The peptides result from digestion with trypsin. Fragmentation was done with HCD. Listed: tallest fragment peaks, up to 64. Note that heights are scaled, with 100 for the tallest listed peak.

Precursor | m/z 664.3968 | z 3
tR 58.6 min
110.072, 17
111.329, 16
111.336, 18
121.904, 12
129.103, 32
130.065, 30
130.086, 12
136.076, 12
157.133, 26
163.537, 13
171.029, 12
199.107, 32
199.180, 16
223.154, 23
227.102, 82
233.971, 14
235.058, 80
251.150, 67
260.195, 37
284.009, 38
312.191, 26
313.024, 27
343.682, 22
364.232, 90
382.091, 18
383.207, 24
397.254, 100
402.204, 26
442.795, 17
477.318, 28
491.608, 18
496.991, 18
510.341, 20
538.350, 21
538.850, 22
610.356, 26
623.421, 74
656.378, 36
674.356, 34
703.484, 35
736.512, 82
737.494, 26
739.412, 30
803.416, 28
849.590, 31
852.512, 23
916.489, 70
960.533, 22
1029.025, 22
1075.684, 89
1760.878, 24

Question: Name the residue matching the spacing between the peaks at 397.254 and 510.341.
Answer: The gap comes to 113.087. The residue that fits is leucine or isoleucine (L/I), residue mass 113.084.

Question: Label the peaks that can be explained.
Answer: y2 (260.20), y3 (397.25), y4 (510.34), y5 (623.42), y6 (736.51), y7 (849.59), y9 (1075.68), y9(2+) (538.35), b5 (656.38), b6 (803.42), b6(2+) (402.20), b7 (916.49), y1-H2O (129.10), y1-NH3 (130.09), b6-CH4SO (739.41), int IIH (364.23), int LIIH (477.32), immonium H (110.07), y9(2+) isotope (538.85)

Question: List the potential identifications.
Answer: KLDLWM[Oxidation]LPEILIIHLK (prob. 99%)

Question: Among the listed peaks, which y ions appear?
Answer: y2, y3, y4, y5, y6, y7 and y9.

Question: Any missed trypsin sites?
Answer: Count: 1. Location: after K1.

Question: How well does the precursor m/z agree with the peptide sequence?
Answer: Taking 664.3969 as the calculated m/z, the error equals -0.2 ppm.